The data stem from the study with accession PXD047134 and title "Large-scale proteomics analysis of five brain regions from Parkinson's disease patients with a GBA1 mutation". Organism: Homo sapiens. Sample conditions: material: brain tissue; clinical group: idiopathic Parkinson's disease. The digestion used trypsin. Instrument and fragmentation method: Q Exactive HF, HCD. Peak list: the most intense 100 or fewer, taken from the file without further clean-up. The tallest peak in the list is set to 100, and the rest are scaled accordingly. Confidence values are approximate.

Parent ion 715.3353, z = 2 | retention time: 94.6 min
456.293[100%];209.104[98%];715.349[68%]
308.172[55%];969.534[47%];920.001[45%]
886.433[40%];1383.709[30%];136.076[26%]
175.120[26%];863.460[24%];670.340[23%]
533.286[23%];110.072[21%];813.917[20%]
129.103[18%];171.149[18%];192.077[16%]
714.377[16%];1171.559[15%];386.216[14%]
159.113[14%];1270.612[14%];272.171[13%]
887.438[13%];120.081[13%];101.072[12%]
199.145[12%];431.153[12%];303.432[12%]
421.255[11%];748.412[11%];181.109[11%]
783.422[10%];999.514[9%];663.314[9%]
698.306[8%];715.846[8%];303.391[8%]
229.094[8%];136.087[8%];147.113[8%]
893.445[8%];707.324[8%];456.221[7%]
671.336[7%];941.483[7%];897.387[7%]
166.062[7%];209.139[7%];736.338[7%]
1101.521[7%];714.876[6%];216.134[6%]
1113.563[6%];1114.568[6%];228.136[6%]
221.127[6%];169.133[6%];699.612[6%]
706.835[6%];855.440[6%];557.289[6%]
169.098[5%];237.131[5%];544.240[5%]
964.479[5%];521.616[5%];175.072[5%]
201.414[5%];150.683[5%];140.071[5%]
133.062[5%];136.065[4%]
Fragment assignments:
imm(H) 110.072
imm(F) 120.081
a_2 175.072
y_1 175.120
y_2 272.171
y_3 386.216
b_4 431.153
y_4 533.286
b_5 544.240
y_9^2 557.289
y_5 670.340
p-NH3^2 706.835
y_6 783.422
y_7 886.433
y_7 iso1 887.438
b_8 897.387
y_8 999.514
y_9 1113.563
y_9 iso1 1114.568
Call: DSNNLCLHFNPR
ID confidence: confident, 99%
Formula: C60H92N20O19S; Calculated monoisotopic mass: 1428.6568 Da; Bond coverage: 9 of 11; Protein match: Galectin-1 (LGALS1, P09382); Location: 38-49; Organism: Homo sapiens; Observed mass: 1428.656 Da; Stretches of unproven order: D1-N3